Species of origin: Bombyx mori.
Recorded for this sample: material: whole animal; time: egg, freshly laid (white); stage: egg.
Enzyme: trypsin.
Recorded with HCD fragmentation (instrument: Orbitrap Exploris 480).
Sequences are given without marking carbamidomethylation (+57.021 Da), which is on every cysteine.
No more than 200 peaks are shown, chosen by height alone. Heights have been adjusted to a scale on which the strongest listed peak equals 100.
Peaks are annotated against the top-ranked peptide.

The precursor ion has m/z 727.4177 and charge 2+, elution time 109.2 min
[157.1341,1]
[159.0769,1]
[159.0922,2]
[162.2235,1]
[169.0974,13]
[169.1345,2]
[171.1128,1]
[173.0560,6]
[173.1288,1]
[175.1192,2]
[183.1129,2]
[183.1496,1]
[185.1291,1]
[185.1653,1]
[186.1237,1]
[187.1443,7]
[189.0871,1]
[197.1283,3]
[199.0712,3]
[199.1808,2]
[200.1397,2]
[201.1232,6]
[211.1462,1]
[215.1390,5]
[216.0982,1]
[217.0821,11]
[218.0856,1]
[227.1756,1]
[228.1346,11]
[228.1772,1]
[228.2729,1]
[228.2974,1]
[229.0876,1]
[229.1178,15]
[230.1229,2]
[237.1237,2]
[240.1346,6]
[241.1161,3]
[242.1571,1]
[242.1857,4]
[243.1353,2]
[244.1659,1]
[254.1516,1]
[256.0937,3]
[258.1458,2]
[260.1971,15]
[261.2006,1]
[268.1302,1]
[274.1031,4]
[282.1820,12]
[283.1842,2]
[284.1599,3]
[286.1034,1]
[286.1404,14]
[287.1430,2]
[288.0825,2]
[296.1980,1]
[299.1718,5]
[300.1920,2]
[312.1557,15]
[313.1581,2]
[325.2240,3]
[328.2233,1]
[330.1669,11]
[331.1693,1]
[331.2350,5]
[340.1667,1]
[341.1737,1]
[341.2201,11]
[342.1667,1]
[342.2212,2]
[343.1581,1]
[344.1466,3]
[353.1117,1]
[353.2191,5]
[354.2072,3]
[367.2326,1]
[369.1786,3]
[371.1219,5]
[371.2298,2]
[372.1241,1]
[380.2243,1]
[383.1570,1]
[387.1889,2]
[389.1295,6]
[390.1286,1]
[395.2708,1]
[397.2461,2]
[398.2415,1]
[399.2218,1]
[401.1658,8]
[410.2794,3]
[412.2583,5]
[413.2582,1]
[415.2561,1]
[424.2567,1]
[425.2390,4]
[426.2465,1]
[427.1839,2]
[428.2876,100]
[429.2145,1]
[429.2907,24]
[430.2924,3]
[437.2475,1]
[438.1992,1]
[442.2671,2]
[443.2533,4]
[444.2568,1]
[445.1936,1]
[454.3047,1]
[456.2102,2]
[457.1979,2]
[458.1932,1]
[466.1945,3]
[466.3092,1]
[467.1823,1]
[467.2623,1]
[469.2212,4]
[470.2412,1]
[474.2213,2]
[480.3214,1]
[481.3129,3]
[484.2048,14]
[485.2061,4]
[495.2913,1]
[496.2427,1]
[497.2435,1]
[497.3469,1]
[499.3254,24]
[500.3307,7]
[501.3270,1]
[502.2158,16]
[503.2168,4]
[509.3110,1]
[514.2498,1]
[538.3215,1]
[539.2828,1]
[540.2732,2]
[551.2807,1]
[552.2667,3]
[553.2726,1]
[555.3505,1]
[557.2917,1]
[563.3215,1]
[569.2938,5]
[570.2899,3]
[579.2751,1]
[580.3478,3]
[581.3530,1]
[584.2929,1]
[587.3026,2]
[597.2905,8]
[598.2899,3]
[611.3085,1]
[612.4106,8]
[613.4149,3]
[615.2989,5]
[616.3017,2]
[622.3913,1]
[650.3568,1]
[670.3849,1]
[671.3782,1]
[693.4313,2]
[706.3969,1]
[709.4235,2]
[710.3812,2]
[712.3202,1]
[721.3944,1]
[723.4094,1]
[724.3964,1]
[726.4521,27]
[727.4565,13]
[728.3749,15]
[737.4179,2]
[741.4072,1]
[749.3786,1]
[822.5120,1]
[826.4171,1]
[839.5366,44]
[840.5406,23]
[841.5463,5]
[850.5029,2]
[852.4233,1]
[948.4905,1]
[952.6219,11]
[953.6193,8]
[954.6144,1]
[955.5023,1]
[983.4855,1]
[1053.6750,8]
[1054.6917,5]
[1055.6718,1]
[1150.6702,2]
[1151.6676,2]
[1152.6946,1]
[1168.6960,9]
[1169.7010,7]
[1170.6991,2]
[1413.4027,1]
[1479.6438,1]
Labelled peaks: y2 at 260.1971 | y3 at 331.2350 | y4 at 428.2876 | y5 at 499.3254 | y6 at 612.4106 | y8 at 839.5366 | y9 at 952.6219 | y10 at 1053.6750 | y11 at 1168.6960 | b2 at 173.0560 | b3 at 286.1404 | b4 at 401.1658 | b5 at 502.2158 | b6 at 615.2989 | y2-H2O at 242.1857 | y4-H2O at 410.2794 | y7-NH3 at 709.4235 | y8-NH3 at 822.5120 | b3-H2O at 268.1302 | b4-H2O at 383.1570 | b5-H2O at 484.2048 | b6-H2O at 597.2905 | a3 at 258.1458 | a5 at 474.2213 | a6 at 587.3026 | int LA-CO at 157.1341 | int AP at 169.0974 | int LA at 185.1291 | int TI-CO at 187.1443 | int DT-CO at 189.0871 | int TI-H2O at 197.1283 | int DT-H2O at 199.0712 | int II-CO at 199.1808 | int IN-CO at 200.1397 | int DI-CO at 201.1232 | int TI at 215.1390 | int DT at 217.0821 | int II at 227.1756 | int IN at 228.1346 | int DI at 229.1178 | int APA at 240.1346 | int LAP at 282.1820 | int NLA at 299.1718 | int IDT-H2O at 312.1557 | int TII at 328.2233 | int IDT at 330.1669 | int IIN at 341.2201 | int DID at 344.1466 | int LAPA at 353.2191 | int INLA at 412.2583 | int TIIN at 442.2671 | int IDTI at 443.2533 | int DIDT at 445.1936 | int IINL at 454.3047 | int DT isotope at 218.0856 | int DI isotope at 230.1229 | y2 isotope at 261.2006 | int LAP isotope at 283.1842 | b3 isotope at 287.1430 | int IDT-H2O isotope at 313.1581 | int IDT isotope at 331.1693 | int IIN isotope at 342.2212 | int INLA isotope at 413.2582 | y4 isotope at 429.2907 | y4 2nd isotope at 430.2924 | int IDTI isotope at 444.2568 | b5-H2O isotope at 485.2061 | y5 isotope at 500.3307 | b5 isotope at 503.2168 | b6-H2O isotope at 598.2899 | y6 isotope at 613.4149 | b6 isotope at 616.3017 | y8 isotope at 840.5406 | y8 2nd isotope at 841.5463 | y9 isotope at 953.6193 | y9 2nd isotope at 954.6144 | y11 isotope at 1169.7010 | y11 2nd isotope at 1170.6991
Call: GDIDTIINLAPALK
Match confidence: 0.99
Mods: none | Theoretical neutral mass: 1452.8188 Da | Precursor error: +1.4 ppm | Share of listed intensity explained: 71% | Bonds covered: 10 of 13 | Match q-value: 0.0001 | Protein's organism: Bombyx mori | Measured neutral mass: 1452.821 Da | Residues whose order the peaks leave open: G1-D2, I7-N8, L13-K14